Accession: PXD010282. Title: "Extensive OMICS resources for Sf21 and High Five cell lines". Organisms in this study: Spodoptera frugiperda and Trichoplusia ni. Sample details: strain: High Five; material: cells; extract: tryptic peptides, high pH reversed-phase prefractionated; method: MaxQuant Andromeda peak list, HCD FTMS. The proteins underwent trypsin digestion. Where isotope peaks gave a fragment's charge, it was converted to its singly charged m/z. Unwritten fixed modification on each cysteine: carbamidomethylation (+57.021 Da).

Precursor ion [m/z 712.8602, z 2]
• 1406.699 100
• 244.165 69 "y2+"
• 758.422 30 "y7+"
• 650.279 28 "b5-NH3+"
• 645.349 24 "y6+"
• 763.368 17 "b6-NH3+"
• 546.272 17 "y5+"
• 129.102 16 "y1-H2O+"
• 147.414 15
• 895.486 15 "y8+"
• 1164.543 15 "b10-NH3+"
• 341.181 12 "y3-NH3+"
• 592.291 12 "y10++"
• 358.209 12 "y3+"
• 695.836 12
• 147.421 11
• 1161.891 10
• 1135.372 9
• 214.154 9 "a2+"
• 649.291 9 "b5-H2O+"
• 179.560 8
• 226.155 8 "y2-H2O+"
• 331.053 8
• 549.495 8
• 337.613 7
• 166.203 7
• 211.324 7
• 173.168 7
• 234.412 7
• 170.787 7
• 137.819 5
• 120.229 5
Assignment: QLCQHIVGMNPK, probability 99%
Mods: only the fixed ones | Molecular formula: C60H101N19O17S2 | Precursor error: -0.4 ppm | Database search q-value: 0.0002 | Source protein: Elongation factor Ts, mitochondrial (LOC113493195, A0A7E5VEY4) | Location: 252-263 | Observed mass: 1423.706 Da